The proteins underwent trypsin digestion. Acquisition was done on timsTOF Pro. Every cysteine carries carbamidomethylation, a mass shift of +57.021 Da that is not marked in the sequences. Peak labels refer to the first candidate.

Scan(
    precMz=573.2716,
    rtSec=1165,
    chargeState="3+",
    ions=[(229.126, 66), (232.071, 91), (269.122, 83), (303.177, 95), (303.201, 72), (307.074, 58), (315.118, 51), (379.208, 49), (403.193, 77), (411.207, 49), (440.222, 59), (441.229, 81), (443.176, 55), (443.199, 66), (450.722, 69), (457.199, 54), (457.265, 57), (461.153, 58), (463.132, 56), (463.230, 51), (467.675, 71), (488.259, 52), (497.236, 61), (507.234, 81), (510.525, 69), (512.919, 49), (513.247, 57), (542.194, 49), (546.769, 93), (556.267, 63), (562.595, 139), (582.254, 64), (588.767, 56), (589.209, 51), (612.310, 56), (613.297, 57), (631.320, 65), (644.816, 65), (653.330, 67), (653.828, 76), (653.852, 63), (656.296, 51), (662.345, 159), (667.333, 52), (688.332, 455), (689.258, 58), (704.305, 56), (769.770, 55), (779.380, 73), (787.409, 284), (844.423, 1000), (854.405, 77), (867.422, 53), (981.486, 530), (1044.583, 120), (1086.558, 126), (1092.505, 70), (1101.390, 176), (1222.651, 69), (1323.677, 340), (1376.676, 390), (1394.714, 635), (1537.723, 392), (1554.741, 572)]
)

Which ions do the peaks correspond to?
y2 +QR = 303.177 | y4(2+) +PG = 229.126 | y6 +SS = 631.320 | y7 +G = 688.332 | y8 +V = 787.409 | y9 +G = 844.423 | y10 +H = 981.486 | y12 +LQ = 1222.651 | y13 +T = 1323.677 | y13(2+) = 662.345 | y14 +A = 1394.714 | y15 +C = 1554.741 | y4-NH3 = 440.222 | y6-H2O = 613.297 | y11-NH3 = 1092.505 | y11-NH3(2+) = 546.769 | y13-H2O(2+) = 653.330 | y13-NH3(2+) = 653.828 | y14-H2O = 1376.676 | y15-NH3 = 1537.723 | b8-H2O(2+) = 457.199 | b9-NH3(2+) = 507.234 | internal LQH = 379.208

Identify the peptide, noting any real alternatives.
{"YCATLQHGVGSSPGQR": "99%"}

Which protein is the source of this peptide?
Prolyl endopeptidase (A0A8C7U7D9, Oncorhynchus mykiss), residues 671 to 686; it is shared, with other genes numbering 10.

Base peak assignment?
The peak at m/z 844.423 is the ion y9, which here means the last 9 residues (GVGSSPGQR), charge 1+.

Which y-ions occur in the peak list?
y2, y4, y6, y7, y8, y9, y10, y12, y13, y14 and y15.